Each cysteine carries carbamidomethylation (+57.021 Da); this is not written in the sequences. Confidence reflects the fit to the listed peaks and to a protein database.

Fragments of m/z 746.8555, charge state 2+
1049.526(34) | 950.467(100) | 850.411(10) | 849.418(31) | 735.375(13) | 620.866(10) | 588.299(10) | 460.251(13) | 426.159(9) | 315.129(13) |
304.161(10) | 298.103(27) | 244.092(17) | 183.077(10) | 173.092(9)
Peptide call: EADQVTNFQGVER 99%
Molecular formula: C62H97N19O24 | Precursor error: +0.7 ppm | Bonds covered: 6 of 12 | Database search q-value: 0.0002 | Observed mass: 1491.696 Da
Fragment matches: y8+ at 950.467; y9+ at 1049.526; y7+ at 849.418; b3-H2O+ at 298.103; DQ internal at 244.092; y4+ at 460.251; ADQ internal at 315.129; y6+ at 735.375; y2+ at 304.161; b2-H2O+ at 183.077; b4-H2O+ at 426.159; a2+ at 173.092

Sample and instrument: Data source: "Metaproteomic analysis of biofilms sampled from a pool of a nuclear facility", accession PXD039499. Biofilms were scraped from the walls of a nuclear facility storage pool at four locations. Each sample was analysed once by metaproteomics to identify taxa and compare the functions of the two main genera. The enzyme used for digestion was trypsin. Measured on Q Exactive HF.